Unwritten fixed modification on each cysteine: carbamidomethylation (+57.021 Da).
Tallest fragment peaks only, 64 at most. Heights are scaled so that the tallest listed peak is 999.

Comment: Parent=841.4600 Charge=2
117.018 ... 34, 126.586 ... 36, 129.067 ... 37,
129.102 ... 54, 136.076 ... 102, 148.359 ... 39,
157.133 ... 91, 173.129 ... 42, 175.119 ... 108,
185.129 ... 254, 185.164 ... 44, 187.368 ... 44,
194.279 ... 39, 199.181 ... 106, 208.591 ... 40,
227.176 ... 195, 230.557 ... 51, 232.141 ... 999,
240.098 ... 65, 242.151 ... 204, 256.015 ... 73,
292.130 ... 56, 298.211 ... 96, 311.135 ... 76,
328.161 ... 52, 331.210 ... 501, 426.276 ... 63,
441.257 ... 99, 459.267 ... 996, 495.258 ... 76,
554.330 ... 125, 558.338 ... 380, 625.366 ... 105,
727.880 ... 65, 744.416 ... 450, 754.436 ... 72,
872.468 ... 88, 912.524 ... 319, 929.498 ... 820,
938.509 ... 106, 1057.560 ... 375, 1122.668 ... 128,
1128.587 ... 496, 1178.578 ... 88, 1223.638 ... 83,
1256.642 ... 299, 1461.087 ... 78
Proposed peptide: ALLQQAQGQWVQVGR (0.99)
Modifications: none | Explained intensity: 81% | Order not shown by the fragments: A1-L2
Fragment annotation: y2 = 232.141, y4 = 459.267, y8 = 929.498, y3 = 331.210, y10 = 1128.587, y6 = 744.416, y5 = 558.338, y9 = 1057.560, y11 = 1256.642, b2 = 185.129, internal LQ = 242.151, internal LL = 227.176, b5 = 554.330, y1 = 175.119, internal LL-CO = 199.181, b9 = 938.509, b6 = 625.366, y4-H2O = 441.257, b3 = 298.211, a2 = 157.133, y7 = 872.468, b11 = 1223.638, b4 = 426.276, internal QQA = 328.161

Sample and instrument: Species of origin: Homo sapiens. Ions fragmented via HCD.